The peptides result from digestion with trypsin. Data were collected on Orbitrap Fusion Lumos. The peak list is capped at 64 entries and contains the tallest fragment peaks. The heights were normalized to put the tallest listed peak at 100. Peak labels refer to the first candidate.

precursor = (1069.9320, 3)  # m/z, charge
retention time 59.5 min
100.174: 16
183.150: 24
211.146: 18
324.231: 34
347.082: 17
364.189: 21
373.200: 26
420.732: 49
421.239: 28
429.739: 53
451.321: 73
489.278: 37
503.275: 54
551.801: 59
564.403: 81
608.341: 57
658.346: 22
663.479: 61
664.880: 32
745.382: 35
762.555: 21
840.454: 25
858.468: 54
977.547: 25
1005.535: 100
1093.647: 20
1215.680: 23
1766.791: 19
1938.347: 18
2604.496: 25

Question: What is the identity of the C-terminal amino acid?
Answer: It is lysine (K).

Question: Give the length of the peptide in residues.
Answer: Residue count: 23.

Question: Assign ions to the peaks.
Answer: 451.321 = y1; 564.403 = y2; 663.479 = y3; 762.555 = y4; 1093.647 = y7; 658.346 = b3; 745.382 = b4; 373.200 = b4++; 858.468 = b5; 429.739 = b5++; 1005.535 = b6; 503.275 = b6++; 551.801 = b7++; 1215.680 = b8; 608.341 = b8++; 664.880 = b9++; 364.189 = b4-H2O++; 840.454 = b5-H2O; 420.732 = b5-H2O++; 977.547 = a6; 183.150 = int PI-CO; 211.146 = int PI; 324.231 = int PIL

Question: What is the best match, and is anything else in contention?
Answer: [+304.2071]-HTDSLFPILLQTLSDESDEVVLK[+304.2071]
How sure: almost certain

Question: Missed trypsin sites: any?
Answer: No missed sites.

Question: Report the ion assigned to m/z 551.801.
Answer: You are looking at b7++ at m/z 551.801, which corresponds to the first 7 residues (HTDSLFP), charge 2+.

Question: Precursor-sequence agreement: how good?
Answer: m/z calculated: 1069.9263. Resulting error: +5.3 ppm.

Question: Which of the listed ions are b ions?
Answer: b3, b4, b5, b6, b7, b8 and b9.